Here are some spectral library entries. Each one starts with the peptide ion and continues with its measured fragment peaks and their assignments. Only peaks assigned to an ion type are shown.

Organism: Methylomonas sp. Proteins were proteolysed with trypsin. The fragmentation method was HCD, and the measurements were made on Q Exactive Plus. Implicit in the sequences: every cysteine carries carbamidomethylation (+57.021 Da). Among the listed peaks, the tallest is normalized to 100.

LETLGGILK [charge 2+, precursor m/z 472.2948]
102.055 17 Imm-E
129.102 22 y1-H2O
130.086 15 y1-NH3
143.118 11 int(LG-CO)
147.113 25 y1
171.113 5 int(LG)
215.139 100 a2
228.134 21 int(LGG)
242.187 6 y2-H2O
243.134 39 b2
260.197 34 y2
272.163 3 int(TLG)
326.171 9 b3-H2O
329.182 18 int(TLGG)
341.218 11 int(LGGI)
344.183 5 b3
373.280 5 y3
430.301 9 y4
487.324 39 y5
553.296 5 b6-H2O
600.408 17 y6
666.384 3 b7-H2O
683.441 3 y7-H2O
701.456 52 y7
812.489 11 y8-H2O
830.497 16 y8
Confidence in the match: very high, 99%

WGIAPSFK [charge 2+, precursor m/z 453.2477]
120.081 28 Imm-F
129.103 24 y1-H2O
130.086 17 y1-NH3
141.102 6 int(AP-CO)
143.118 4 int(GI-CO)
147.113 21 y1
157.097 4 int(PS-CO)
159.092 100 Imm-W
167.082 8 int(PS-H2O)
169.097 5 int(AP)
171.112 6 int(GI)
185.092 12 int(PS)
238.119 5 int(APS-H2O)
242.149 4 int(GIA)
244.108 17 b2
256.130 5 int(APS)
276.171 6 y2-H2O
294.182 23 y2
314.151 10 int(PSF-H2O)
332.159 6 int(PSF)
357.193 4 b3
363.203 4 y3-H2O
381.213 14 y3
403.198 2 int(APSF)
444.736 5 precursor-NH3²⁺
460.256 10 y4-H2O
478.266 68 y4
531.294 4 y5-H2O
549.304 28 y5
662.390 7 y6
719.408 31 y7
Confidence in the match: very high, 99%